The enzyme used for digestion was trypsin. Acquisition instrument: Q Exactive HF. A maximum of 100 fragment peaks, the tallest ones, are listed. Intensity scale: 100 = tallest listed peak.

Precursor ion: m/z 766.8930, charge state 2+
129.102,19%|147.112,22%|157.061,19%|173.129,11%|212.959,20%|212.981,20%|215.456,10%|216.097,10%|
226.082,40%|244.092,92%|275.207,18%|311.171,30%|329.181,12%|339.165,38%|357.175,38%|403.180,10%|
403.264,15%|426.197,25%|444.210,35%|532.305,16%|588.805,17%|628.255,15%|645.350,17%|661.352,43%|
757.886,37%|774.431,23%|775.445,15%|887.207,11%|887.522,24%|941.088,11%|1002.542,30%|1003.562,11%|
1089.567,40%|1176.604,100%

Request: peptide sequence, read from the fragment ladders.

Precursor at m/z 766.8930 and 2+, hence neutral mass 1531.771 Da.

y series, C-terminal residue first, counted from water plus a proton (19.018):
y1 147.112: +128.094 = K
y2 275.207: +128.095 = K
y3 403.264: +128.057 = Q
y4 532.305: +129.041 = E
y5 661.352: +129.047 = E
y6 774.431: +113.079 = L/I
y7 887.522: +113.091 = L/I
y8 1002.542: +115.020 = D
y9 1089.567: +87.025 = S
y10 1176.604: +87.037 = S
MH+ - last y ion: 356.17 = an unread stretch

b series, N-terminal end first, starting from the mass of a proton (1.007):
b1 157.061: +156.054 = Q with the terminal +27.99
b2 244.092: +87.031 = S
b3 357.175: +113.083 = L/I
b4 444.210: +87.035 = S

Sequence matched: [Formyl]-QSLSSDIIEEQKK (theoretical mass 1531.773 Da). The steps do not tell L from I, so the letters chosen there are not shown by the ladders.

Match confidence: 90%
Annotated peaks: 129.102: y1-18 | 147.112: y1 | 157.061: b1 | 216.097: a2 | 226.082: b2-18 | 244.092: b2 | 275.207: y2 | 329.181: a3 | 339.165: b3-18 | 357.175: b3 | 403.180: internal LSSD | 403.264: y3 | 426.197: b4-18 | 444.210: b4 | 532.305: y4 | 588.805: y10^2+ | 628.255: b6-18 | 645.350: y11^2+ | 661.352: y5 | 757.886: prec-18^2+ | 774.431: y6 | 887.522: y7 | 1002.542: y8 | 1089.567: y9 | 1176.604: y10